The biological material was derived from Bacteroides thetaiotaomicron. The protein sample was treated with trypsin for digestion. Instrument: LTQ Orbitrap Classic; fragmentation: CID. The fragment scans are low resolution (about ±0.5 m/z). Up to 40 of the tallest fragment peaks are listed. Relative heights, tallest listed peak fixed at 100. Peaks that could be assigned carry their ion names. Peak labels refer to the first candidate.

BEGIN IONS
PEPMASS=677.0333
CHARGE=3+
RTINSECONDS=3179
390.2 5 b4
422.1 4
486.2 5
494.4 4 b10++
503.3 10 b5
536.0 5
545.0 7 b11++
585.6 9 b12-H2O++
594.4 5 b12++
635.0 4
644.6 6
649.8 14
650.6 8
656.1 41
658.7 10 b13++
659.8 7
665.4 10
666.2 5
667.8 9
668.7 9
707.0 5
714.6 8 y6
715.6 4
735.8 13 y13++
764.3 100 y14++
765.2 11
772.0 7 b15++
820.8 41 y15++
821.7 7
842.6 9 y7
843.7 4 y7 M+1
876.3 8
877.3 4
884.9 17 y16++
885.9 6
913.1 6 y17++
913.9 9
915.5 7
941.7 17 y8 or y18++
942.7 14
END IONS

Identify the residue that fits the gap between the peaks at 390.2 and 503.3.
Gap 113.1: leucine or isoleucine (L/I), residue mass 113.1.

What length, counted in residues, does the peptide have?
Its length is 19 residues.

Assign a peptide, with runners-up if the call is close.
M[Oxidation]GGQLGGDRVTVQNLQVLK (0.99)

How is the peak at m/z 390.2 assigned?
Peak at m/z 390.2, assigned b4: the first 4 residues (MGGQ), charge 1+.